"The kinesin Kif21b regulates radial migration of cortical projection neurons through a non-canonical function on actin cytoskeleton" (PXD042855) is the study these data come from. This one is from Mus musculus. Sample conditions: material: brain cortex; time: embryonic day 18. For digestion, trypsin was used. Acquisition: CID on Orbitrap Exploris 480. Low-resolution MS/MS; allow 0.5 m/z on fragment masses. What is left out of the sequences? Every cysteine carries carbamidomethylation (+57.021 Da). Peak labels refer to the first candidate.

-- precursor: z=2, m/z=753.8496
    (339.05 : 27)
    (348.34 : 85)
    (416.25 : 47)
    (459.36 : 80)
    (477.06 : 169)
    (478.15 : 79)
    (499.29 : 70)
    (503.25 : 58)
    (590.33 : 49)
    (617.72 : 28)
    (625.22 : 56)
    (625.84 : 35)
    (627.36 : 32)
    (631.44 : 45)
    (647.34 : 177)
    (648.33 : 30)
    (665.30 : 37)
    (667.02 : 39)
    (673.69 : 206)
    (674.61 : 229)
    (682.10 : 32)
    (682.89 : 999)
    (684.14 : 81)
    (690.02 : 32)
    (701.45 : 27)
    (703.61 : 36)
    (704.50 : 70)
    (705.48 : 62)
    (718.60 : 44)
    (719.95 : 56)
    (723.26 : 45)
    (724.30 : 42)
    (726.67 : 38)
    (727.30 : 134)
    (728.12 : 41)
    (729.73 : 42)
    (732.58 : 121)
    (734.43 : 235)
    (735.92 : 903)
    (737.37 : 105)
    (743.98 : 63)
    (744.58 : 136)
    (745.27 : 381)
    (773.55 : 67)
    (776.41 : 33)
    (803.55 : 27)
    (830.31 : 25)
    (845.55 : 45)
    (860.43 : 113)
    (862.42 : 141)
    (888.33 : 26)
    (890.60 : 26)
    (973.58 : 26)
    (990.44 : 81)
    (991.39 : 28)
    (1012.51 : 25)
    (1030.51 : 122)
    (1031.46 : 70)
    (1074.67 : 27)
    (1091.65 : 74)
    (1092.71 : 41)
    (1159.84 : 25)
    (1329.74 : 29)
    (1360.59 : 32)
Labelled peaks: 682.89 [y(13) 2+], 745.27 [precursor-H2O 2+], 734.43 [y(7)], 647.34 [y(6)], 477.06 [y(4)], 862.42 [y(8)], 1030.51 [b(10)], 860.43 [b(8)], 348.34 [y(3)], 990.44 [y(9)], 459.36 [y(4)-H2O], 1091.65 [y(10)], 499.29 [b(5)-H2O], 1031.46 [b(10) 13C], 773.55 [b(7)], 590.33 [y(5)], 416.25 [b(4)], 1092.71 [y(10) 13C], 627.36 [b(6)-H2O], 1360.59 [b(13)], 648.33 [y(6) 13C], 991.39 [y(9) 13C], 973.58 [y(9)-NH3], 1012.51 [b(10)-H2O]
Best candidate: [Carbamyl]-VDGTTQQSGIENSK (85%)
Modifications: carbamylation on the N-terminus; Chemical formula: C59H99N19O27; Monoisotopic mass: 1505.6958 Da; Precursor error: -7.4 ppm; Bond coverage: 10 of 13; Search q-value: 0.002; Precursor neutral mass: 1505.685 Da; Residues whose order the peaks leave open: D2-T4, N12-S13